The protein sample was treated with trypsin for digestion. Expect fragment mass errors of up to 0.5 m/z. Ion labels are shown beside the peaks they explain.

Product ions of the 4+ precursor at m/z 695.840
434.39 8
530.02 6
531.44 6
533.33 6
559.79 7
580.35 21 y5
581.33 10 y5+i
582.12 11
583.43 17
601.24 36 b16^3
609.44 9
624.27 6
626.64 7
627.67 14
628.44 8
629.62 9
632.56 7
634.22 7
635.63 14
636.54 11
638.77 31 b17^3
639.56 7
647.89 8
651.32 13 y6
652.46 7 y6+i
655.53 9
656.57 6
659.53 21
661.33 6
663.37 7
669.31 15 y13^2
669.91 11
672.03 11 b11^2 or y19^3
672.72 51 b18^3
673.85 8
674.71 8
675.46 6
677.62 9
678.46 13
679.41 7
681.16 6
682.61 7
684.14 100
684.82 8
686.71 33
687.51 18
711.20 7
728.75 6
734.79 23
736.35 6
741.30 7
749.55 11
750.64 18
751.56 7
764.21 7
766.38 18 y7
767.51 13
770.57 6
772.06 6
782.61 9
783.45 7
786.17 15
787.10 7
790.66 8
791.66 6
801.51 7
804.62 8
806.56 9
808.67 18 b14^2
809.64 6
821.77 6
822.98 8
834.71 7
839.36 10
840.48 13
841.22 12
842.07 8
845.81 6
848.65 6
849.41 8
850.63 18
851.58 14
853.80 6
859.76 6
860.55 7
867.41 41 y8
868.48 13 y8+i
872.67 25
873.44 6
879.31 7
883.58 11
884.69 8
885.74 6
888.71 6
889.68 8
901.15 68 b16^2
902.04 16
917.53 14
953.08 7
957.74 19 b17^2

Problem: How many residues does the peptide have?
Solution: A total of 25 residues.

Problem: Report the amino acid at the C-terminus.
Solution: Lysine, symbol K.

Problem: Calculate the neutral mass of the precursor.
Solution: Subtract 1.00728 from the m/z and multiply the result by 4: 2779.331 Da.

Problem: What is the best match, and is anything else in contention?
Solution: FVDKYDDFKLATTAQGITDAFNDGK (confidence 0.99)

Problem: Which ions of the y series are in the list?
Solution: y5, y6, y7, y8 and y13.

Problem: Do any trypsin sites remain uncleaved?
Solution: 2 missed, following K4 and K9.

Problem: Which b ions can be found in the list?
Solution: b14, b16, b17 and b18.

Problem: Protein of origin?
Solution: Dipeptidase (CGI_10017778, K1QAA3), residues 177 to 201 (other genes whose proteins hold it: 3).